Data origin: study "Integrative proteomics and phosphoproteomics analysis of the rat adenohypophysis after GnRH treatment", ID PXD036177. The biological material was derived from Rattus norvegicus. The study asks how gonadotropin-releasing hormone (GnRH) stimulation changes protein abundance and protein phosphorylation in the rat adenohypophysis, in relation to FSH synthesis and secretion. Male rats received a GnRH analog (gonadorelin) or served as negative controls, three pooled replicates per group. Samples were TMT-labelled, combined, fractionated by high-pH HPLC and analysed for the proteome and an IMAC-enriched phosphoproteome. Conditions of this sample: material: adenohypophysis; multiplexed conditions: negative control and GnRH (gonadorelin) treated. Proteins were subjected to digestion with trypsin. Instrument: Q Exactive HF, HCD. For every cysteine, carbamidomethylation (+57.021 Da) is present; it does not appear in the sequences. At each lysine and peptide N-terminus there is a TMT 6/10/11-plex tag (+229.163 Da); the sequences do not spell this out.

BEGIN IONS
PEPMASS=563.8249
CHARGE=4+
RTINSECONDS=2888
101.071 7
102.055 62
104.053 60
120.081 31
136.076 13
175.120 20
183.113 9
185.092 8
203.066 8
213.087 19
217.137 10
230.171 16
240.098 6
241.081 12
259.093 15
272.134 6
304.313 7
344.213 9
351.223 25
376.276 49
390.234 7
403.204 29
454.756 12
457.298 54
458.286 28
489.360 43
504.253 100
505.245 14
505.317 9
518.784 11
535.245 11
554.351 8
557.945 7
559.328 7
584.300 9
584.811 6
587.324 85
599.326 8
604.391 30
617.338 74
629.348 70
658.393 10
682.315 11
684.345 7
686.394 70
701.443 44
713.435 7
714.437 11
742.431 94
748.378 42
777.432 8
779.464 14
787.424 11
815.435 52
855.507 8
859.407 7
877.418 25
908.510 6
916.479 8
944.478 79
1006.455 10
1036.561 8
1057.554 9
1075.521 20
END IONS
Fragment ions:
376.276  y1 +K
489.360  y2 +I
604.391  y3 +D
701.443  y4 +P
351.223  y4^2
344.213  b1 +N
457.298  b2 +L
554.351  b3 +P
779.464  b5 +PQ
908.510  b6 +E
1036.561  b7 +Q
559.328  p-H2O^4
403.204  internal MISA
101.071  Imm-Q
102.055  Imm-E
104.053  Imm-M
230.171  intact tag
Top candidate: NLPPQEQMISALPDIK
Chance of being right: 0.99
Modified residues: only the fixed ones
Chemical formula: C95[13C]8H172N22[15N]2O29S
Calculated mass: 2251.2652 Da
Explained intensity: 30%
Bonds covered: 10 of 15
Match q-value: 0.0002
From protein: Protein phosphatase 1G (Ppm1g, F1LNI5)
Order not fixed by the main ion series: P4-Q5, M8-L12